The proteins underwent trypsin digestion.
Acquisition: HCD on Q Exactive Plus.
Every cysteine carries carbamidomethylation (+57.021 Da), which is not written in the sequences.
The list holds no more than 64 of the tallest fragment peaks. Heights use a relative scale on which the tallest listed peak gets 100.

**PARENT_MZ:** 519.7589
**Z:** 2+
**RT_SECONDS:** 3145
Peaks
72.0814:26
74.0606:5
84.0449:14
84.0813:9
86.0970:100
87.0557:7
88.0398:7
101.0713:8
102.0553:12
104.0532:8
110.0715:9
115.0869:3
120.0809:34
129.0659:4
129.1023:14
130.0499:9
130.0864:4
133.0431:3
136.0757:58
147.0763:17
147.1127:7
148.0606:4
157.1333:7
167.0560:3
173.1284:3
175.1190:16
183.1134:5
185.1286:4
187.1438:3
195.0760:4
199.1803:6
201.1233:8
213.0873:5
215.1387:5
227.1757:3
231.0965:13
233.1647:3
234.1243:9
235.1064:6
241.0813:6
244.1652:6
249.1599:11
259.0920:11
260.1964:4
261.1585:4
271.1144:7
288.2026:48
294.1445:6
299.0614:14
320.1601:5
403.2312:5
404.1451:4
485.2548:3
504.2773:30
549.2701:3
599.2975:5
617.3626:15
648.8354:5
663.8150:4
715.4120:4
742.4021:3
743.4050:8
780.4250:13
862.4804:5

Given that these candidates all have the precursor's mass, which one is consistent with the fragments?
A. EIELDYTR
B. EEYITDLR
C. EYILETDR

Candidate B, EEYITDLR. Matched b and y ion counts: 2 for A, 7 for B and 1 for C.

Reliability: 0.99
Peak annotations:
  86.0970 imm. L/I
  136.0757 imm. Y
  288.2026 y2
  504.2773 y4
  175.1190 y1
  617.3626 y5
  84.0449 imm. E-H2O
  780.4250 y6
  231.0965 a2
  102.0553 a1
  259.0920 b2
  88.0398 imm. D
  241.0813 b2-H2O
  403.2312 y3
  215.1387 internal IT
  74.0606 imm. T
  404.1451 b3-H2O
  187.1438 internal IT-CO